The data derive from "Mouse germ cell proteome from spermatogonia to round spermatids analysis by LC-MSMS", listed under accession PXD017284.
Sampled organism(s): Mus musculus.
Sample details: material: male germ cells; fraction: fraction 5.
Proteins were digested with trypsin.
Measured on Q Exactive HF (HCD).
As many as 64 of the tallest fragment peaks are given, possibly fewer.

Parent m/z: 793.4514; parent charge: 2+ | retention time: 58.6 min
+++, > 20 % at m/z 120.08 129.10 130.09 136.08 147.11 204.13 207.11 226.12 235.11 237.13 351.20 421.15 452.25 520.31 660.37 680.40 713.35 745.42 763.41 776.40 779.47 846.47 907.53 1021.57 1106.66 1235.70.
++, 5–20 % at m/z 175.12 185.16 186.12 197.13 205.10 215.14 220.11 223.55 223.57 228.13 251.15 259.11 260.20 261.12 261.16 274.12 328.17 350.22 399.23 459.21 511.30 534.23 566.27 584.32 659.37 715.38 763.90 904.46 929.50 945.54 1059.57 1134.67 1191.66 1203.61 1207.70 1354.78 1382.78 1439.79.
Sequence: LERPAIVQNITFGK, probability 0.99
Modified residues: none | Calculated mass: 1584.8988 Da | Cleavages seen: 9 of 13 | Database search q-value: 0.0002 | From protein: Muskelin (Mkln1, O89050) | Location: 62-75 | Organism: Mus musculus
Peak labels: 120.08 imm. F; 129.10 y1-H2O; 204.13 y2; 147.11 y1; 351.20 y3; 452.25 y4; 130.09 y1-NH3; 1106.66 a10; 1021.57 b9; 1235.70 b11; 907.53 b8; 779.47 b7; 680.40 b6; 399.23 b3; 1354.78 a12; 1134.67 b10; 1439.79 b13; 186.12 y2-H2O; 215.14 a2; 511.30 b9 2+; 1382.78 b12; 1207.70 a11
Probably mixed in: YAFGSNVTPQPYLK, 2+, precursor 792.90. Ions: 235.11 b2; 260.20 y2; 520.31 y4; 745.42 y6; 846.47 y7; 945.54 y8; 1059.57 y9